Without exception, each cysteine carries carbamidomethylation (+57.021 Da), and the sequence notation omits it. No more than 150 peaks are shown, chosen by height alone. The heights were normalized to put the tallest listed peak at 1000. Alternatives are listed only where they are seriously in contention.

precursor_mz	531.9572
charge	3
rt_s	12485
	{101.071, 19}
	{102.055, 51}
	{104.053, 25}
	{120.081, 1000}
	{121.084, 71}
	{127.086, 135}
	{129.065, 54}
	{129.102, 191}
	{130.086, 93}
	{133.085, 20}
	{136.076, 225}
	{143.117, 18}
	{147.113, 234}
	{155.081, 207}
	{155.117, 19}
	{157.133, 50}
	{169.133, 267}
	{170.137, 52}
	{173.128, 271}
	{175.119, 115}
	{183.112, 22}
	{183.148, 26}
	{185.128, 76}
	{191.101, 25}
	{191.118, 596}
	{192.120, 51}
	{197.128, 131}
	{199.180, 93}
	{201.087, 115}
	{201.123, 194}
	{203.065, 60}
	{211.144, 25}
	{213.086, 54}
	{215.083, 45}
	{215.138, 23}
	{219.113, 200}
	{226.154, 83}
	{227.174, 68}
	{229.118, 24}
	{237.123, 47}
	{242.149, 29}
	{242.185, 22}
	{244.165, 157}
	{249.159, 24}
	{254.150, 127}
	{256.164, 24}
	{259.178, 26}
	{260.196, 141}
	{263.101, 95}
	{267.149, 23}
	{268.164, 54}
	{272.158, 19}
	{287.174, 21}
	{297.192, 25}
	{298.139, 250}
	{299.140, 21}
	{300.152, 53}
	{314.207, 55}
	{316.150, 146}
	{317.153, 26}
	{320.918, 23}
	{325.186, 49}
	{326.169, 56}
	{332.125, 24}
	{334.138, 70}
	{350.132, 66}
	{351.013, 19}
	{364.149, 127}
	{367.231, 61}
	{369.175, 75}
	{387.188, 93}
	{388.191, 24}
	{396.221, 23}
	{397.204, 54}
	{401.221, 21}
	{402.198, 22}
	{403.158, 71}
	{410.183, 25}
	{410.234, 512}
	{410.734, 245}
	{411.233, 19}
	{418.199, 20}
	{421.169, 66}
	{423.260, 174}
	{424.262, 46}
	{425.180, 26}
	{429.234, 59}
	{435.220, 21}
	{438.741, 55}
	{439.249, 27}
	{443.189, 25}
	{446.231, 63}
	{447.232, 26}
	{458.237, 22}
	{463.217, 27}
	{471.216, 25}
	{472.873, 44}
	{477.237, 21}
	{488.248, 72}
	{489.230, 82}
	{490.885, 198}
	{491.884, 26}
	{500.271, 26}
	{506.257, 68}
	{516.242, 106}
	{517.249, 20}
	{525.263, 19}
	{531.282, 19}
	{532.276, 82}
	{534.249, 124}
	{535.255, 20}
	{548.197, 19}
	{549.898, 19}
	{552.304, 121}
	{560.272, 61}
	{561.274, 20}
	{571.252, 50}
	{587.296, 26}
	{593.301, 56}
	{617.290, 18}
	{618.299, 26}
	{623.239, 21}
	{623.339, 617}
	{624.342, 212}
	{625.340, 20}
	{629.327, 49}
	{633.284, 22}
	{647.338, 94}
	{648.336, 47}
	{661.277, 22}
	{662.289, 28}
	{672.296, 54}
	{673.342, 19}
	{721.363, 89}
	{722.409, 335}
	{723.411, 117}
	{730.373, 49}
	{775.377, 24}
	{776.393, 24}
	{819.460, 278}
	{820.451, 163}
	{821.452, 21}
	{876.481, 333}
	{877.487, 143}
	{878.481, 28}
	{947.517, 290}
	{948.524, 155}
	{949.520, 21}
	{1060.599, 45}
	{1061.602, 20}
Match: AFDSLLAGPVAEYLK
Confidence in the match: 99%
Mods: none; Molecular formula: C75H116N16O22; Calculated monoisotopic mass: 1592.8450 Da; Mass error: +3.0 ppm; From protein: Adenylyl cyclase-associated protein 1 (CAP1, Q01518); Residues: 46-60; Protein's organism: Homo sapiens; Observed mass: 1592.850 Da
Peaks accounted for:
int. AG-CO: 101.071
immonium E: 102.055
immonium F: 120.081
immonium F M+1: 121.084
int. GP-CO: 127.086
int. AG: 129.065
y1-H2O: 129.102
y1-NH3: 130.086
immonium Y: 136.076
y1: 147.113
int. GP: 155.081
int. LA-CO: 157.133
int. PV-CO: 169.133
int. PV-CO M+1: 170.137
int. SL-CO: 173.128
int. SL-H2O: 183.112
int. LA: 185.128
a2: 191.118
a2 M+1: 192.120
int. PV: 197.128
int. LL-CO: 199.180
int. AE: 201.087
int. SL: 201.123
int. DS: 203.065
b2: 219.113
int. LL: 227.174
int. LAG: 242.149
y2-H2O: 242.185
int. GPV: 254.150
y2: 260.196
int. FD: 263.101
int. PVA: 268.164
int. DSL-H2O: 298.139
int. DSL-H2O M+1: 299.140
int. VAE: 300.152
int. SLL: 314.207
int. DSL: 316.150
int. DSL M+1: 317.153
int. AGPV: 325.186
int. FDS-H2O: 332.125
b3: 334.138
int. FDS: 350.132
int. AEY: 364.149
int. PVAE: 397.204
b4-H2O: 403.158
y7^2: 410.234
y7^2 M+1: 410.734
y7^2 M+2: 411.233
b4: 421.169
y3: 423.260
y3 M+1: 424.262
int. DSLL: 429.234
y8^2: 438.741
int. FDSL: 463.217
int. AEYL: 477.237
a5: 506.257
b5-H2O: 516.242
b5-H2O M+1: 517.249
b5: 534.249
b5 M+1: 535.255
y4: 552.304
int. PVAEY: 560.272
int. PVAEY M+1: 561.274
y5: 623.339
y5 M+1: 624.342
y5 M+2: 625.340
b6-H2O: 629.327
b6: 647.338
b6 M+1: 648.336
y6: 722.409
y6 M+1: 723.411
y7: 819.460
y8: 876.481
y8 M+1: 877.487
y9: 947.517
y9 M+1: 948.524
y9 M+2: 949.520
y10: 1060.599
y10 M+1: 1061.602

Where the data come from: The sample was taken from Homo sapiens. Conditions of this sample: material: colorectal tissue, microdissected cells (FFPE); clinical group: adenoma. The spectra were recorded with HCD fragmentation.